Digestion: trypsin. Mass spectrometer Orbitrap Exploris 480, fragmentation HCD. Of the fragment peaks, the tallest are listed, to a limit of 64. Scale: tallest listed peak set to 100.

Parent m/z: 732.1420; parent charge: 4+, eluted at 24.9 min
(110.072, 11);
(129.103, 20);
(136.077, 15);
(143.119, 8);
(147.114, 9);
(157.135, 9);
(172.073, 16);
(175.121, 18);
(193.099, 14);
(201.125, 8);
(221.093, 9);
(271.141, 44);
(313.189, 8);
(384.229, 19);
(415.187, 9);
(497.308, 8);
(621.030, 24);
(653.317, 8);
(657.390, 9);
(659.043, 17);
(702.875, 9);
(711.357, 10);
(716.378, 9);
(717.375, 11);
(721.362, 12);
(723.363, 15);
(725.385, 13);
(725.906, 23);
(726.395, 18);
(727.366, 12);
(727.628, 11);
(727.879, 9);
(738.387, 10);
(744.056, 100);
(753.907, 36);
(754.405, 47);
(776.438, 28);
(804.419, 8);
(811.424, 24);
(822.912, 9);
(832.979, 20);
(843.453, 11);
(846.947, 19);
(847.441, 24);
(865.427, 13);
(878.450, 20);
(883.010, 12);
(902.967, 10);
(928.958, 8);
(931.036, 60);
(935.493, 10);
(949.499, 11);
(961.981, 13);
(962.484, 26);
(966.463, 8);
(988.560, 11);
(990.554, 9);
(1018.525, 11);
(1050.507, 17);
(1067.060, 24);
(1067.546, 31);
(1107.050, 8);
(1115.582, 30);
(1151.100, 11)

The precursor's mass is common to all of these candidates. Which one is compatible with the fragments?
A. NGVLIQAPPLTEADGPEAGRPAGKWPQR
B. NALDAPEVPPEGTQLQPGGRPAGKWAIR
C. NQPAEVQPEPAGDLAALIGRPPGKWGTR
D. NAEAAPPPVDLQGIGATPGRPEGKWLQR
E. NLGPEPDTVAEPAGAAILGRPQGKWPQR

The answer is A, NGVLIQAPPLTEADGPEAGRPAGKWPQR.

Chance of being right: 0.99
Labelled peaks: b(2) (172.073); y(1) (175.121); b(3) (271.141); IQA internal (313.189); b(4) (384.229); b(5) (497.308); y(13)-H2O++ (716.378); y(13)++ (725.385); p-H2O++++ (727.628); p-NH3++++ (727.879); y(21)+++ (744.056); y(14)++ (753.907); y(6)-NH3 (754.405); b(8)-NH3 (776.438); y(15)++ (811.424); y(16)++ (846.947); y(18)++ (961.981); y(18)++ isotope (962.484); y(19)++ (1018.525); y(20)++ (1067.060); y(21)-NH3++ (1107.050); y(21)++ (1115.582); y(22)++ (1151.100)